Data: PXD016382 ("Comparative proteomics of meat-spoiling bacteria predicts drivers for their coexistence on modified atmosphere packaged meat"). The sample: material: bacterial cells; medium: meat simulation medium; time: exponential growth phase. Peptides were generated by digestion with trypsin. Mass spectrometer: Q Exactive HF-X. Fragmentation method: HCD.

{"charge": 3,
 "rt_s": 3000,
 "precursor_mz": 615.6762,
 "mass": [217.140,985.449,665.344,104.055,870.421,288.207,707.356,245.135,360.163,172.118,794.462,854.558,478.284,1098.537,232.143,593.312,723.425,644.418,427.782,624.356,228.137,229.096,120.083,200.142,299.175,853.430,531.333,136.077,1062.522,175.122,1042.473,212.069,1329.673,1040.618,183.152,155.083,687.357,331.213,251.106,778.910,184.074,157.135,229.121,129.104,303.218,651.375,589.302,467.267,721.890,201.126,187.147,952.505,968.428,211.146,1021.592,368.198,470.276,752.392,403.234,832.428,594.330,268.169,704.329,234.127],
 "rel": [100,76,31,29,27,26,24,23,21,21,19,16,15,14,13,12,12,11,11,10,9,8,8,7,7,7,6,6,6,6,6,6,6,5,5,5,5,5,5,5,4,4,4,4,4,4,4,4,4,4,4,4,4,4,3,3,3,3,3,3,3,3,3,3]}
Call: NNTTINFGEPIIIDRK
Assignment confidence: 0.90
Calculated mass: 1843.9792 Da
Intensity explained: 12%
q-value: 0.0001
Marked peaks:
ion	m/z
y7	854.558
y5	644.418
y7^2+	427.782
b2	229.096
Imm-F	120.083
y4	531.333
b2-NH3	212.069
y9	1040.618
y1-H2O	129.104
y2	303.218
y11^2+	651.375
Probable second peptide in the scan: KGVNAPGVAINLPGITEKDADDIR [z=4] - y1 175.122, y2 288.207, y3 403.234, b5 470.276, y5 589.302, b7 624.356, y6 704.329, b8 723.425, b9 794.462, y7 832.428, b11 1021.592, y9 1062.522